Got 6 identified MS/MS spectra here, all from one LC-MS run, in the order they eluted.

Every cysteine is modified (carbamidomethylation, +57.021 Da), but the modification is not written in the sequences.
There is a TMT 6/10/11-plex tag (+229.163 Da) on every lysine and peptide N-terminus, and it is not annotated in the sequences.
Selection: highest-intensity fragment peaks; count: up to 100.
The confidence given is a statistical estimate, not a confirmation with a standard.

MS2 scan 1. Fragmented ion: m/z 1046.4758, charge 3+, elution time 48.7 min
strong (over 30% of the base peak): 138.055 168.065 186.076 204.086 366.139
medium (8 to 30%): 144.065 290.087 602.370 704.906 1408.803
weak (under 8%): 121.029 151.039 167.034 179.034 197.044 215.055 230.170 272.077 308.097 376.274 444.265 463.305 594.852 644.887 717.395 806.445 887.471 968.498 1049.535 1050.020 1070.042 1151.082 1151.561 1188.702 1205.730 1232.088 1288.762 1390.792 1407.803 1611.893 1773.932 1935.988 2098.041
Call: QN(HexNAc4Hex5NeuGc1)GTLSK at M+2
Assignment confidence: highly likely
Molecular formula: C119[13C]8H213N17[15N]2O70
Calculated monoisotopic mass: 3134.3901 Da
Bond coverage: 2 of 6
Interpreted peaks:
* 376.274 = y1
* 463.305 = y2
* 138.055 = HexNAc fragment oxonium
* 144.065 = HexNAc fragment oxonium
* 168.065 = HexNAc-2H2O oxonium
* 186.076 = HexNAc-H2O oxonium
* 204.086 = HexNAc oxonium
* 290.087 = NeuGc-H2O oxonium
* 308.097 = NeuGc oxonium
* 366.139 = HexHexNAc oxonium
* 704.906 = Y1²⁺
* 806.445 = Y2²⁺
* 887.471 = Y3²⁺
* 968.498 = Y4²⁺
* 1049.535 = Y5²⁺
* 1205.730 = Y0
* 1408.803 = Y1
* 1611.893 = Y2
* 1773.932 = Y3
* 1935.988 = Y4
* 2098.041 = Y5
* 230.170 = tag ion

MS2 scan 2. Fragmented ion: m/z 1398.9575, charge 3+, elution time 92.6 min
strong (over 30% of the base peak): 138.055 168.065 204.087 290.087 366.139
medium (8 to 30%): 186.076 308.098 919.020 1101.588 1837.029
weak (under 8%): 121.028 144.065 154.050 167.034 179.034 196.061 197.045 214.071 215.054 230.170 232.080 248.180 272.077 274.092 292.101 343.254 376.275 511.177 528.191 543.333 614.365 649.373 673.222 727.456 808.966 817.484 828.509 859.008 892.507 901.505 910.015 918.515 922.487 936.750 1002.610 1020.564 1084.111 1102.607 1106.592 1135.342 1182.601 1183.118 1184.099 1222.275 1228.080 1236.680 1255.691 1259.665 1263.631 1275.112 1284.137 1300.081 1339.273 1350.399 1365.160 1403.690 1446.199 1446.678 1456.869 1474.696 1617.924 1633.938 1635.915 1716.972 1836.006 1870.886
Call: LAEALTTSQNK with an N-glycan of about 2561 Da, composition not settled
Assignment confidence: highly likely
Interpreted peaks:
* 376.275 = y1
* 343.254 = b1
* 543.333 = b3
* 614.365 = b4
* 727.456 = b5
* 828.509 = b6
* 138.055 = HexNAc fragment oxonium
* 144.065 = HexNAc fragment oxonium
* 168.065 = HexNAc-2H2O oxonium
* 186.076 = HexNAc-H2O oxonium
* 204.087 = HexNAc oxonium
* 290.087 = NeuGc-H2O oxonium
* 308.098 = NeuGc oxonium
* 366.139 = HexHexNAc oxonium
* 528.191 = Hex2HexNAc oxonium
* 817.484 = Y0²⁺
* 919.020 = Y1²⁺
* 1020.564 = Y2²⁺
* 1101.588 = Y3²⁺
* 1182.601 = Y4²⁺
* 1263.631 = Y5²⁺
* 1633.938 = Y0
* 1837.029 = Y1
* 230.170 = tag ion

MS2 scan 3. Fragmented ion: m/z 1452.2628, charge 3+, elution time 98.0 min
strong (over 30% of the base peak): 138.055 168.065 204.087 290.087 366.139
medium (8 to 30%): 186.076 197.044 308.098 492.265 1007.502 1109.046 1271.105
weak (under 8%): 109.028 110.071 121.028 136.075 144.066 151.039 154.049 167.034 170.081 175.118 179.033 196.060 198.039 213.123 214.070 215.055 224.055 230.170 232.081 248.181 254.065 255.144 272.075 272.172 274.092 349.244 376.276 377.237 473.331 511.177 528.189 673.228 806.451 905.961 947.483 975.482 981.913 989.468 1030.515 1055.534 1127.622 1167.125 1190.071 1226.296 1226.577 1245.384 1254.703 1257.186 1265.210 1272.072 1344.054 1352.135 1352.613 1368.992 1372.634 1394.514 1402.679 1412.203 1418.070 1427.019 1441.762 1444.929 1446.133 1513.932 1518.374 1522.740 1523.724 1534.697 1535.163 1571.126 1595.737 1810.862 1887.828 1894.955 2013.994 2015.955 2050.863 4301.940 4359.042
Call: FDPVTGEVN(HexNAc4Hex5NeuGc3)STYPR
Assignment confidence: highly likely
Molecular formula: C173[13C]4H277N26[15N]O98
Calculated monoisotopic mass: 4353.7626 Da
Bond coverage: 5 of 13
Organism: Bos taurus
Interpreted peaks:
* 175.118 = y1
* 272.172 = y2
* 377.237 = b1
* 492.265 = b2
* 975.482 = b7
* 255.144 = y2-NH3
* 1522.740 = b12-NH3
* 349.244 = a1
* 138.055 = HexNAc fragment oxonium
* 144.066 = HexNAc fragment oxonium
* 168.065 = HexNAc-2H2O oxonium
* 186.076 = HexNAc-H2O oxonium
* 204.087 = HexNAc oxonium
* 290.087 = NeuGc-H2O oxonium
* 308.098 = NeuGc oxonium
* 366.139 = HexHexNAc oxonium
* 528.189 = Hex2HexNAc oxonium
* 905.961 = Y0²⁺
* 1007.502 = Y1²⁺
* 1109.046 = Y2²⁺
* 1190.071 = Y3²⁺
* 1271.105 = Y4²⁺
* 1352.135 = Y5²⁺
* 2013.994 = Y1
* 136.075 = immonium Y
* 230.170 = tag ion

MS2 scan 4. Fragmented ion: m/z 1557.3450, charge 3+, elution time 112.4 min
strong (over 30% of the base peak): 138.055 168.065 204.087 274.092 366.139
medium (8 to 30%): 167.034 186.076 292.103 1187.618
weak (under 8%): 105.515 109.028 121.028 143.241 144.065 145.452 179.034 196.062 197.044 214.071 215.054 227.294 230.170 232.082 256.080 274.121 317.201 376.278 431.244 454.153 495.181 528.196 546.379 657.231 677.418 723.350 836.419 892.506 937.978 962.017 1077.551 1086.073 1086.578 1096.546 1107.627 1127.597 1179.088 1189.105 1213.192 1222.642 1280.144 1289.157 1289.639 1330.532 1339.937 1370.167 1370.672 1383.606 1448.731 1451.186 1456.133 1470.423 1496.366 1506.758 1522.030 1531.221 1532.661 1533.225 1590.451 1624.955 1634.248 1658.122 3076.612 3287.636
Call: SNYELNDTLSQMGIK carrying about 2499 Da of N-glycan of unsettled composition
Assignment confidence: highly likely
Interpreted peaks:
* 376.278 = y1
* 546.379 = y3
* 677.418 = y4
* 892.506 = y6
* 317.201 = b1
* 431.244 = b2
* 723.350 = b4
* 836.419 = b5
* 138.055 = HexNAc fragment oxonium
* 144.065 = HexNAc fragment oxonium
* 168.065 = HexNAc-2H2O oxonium
* 186.076 = HexNAc-H2O oxonium
* 204.087 = HexNAc oxonium
* 366.139 = HexHexNAc oxonium
* 528.196 = Hex2HexNAc oxonium
* 1086.073 = Y0²⁺
* 1187.618 = Y1²⁺
* 1289.157 = Y2²⁺
* 1370.167 = Y3²⁺
* 1451.186 = Y4²⁺
* 230.170 = tag ion
* 1086.578 = Y0²⁺+i
* 1370.672 = Y3²⁺+i

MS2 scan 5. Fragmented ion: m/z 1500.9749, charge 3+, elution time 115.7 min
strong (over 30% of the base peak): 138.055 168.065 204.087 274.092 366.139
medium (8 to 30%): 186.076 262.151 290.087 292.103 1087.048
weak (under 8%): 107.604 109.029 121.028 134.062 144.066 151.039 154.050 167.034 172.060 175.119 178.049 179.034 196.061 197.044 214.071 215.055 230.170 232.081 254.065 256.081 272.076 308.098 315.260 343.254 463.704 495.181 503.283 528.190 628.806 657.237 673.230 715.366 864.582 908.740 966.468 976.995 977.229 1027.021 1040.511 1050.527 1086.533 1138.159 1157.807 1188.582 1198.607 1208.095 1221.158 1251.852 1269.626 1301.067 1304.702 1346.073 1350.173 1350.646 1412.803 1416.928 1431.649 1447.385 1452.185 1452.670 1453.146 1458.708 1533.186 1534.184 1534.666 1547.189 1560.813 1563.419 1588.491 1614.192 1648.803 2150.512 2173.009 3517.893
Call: LCPDCPLLAPLNDSR carrying about 2530 Da of N-glycan of unsettled composition, taking the precursor as the M+1 isotope peak
Assignment confidence: highly likely
Interpreted peaks:
* 175.119 = y1
* 262.151 = y2
* 343.254 = b1
* 503.283 = b2
* 715.366 = b4
* 1198.607 = b8
* 315.260 = a1
* 138.055 = HexNAc fragment oxonium
* 144.066 = HexNAc fragment oxonium
* 168.065 = HexNAc-2H2O oxonium
* 186.076 = HexNAc-H2O oxonium
* 204.087 = HexNAc oxonium
* 274.092 = NeuAc-H2O oxonium
* 292.103 = NeuAc oxonium
* 366.139 = HexHexNAc oxonium
* 528.190 = Hex2HexNAc oxonium
* 657.237 = HexHexNAcNeuAc oxonium
* 1087.048 = Y1²⁺
* 1188.582 = Y2²⁺
* 1350.646 = Y4²⁺
* 230.170 = tag ion

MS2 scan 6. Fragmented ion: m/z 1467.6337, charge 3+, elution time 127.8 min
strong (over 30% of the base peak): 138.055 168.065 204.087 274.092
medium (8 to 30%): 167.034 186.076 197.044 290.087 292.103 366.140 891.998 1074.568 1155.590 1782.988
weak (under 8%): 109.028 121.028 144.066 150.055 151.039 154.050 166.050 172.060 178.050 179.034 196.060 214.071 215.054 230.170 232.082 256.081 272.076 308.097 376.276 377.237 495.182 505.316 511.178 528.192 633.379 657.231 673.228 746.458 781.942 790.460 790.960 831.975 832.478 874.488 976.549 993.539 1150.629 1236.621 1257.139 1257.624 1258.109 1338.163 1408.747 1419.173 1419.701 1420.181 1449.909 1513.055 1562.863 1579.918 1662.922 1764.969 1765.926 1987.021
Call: FNLTEIQEK with an N-glycan of about 2821 Da, composition not settled
Assignment confidence: highly likely
Interpreted peaks:
* 376.276 = y1
* 505.316 = y2
* 633.379 = y3
* 746.458 = y4
* 976.549 = y6
* 377.237 = b1
* 138.055 = HexNAc fragment oxonium
* 144.066 = HexNAc fragment oxonium
* 168.065 = HexNAc-2H2O oxonium
* 186.076 = HexNAc-H2O oxonium
* 204.087 = HexNAc oxonium
* 274.092 = NeuAc-H2O oxonium
* 292.103 = NeuAc oxonium
* 366.140 = HexHexNAc oxonium
* 528.192 = Hex2HexNAc oxonium
* 657.231 = HexHexNAcNeuAc oxonium
* 790.460 = Y0²⁺
* 891.998 = Y1²⁺
* 993.539 = Y2²⁺
* 1074.568 = Y3²⁺
* 1155.590 = Y4²⁺
* 1236.621 = Y5²⁺
* 1579.918 = Y0
* 1782.988 = Y1
* 230.170 = tag ion
* 790.960 = Y0²⁺+i

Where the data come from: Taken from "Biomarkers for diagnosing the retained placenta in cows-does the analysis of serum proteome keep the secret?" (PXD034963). The sample was taken from Bos taurus. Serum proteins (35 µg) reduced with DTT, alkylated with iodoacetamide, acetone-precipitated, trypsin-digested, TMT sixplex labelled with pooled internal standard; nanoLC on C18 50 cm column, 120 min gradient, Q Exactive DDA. Digestion: trypsin. What were the spectra measured on? Q Exactive.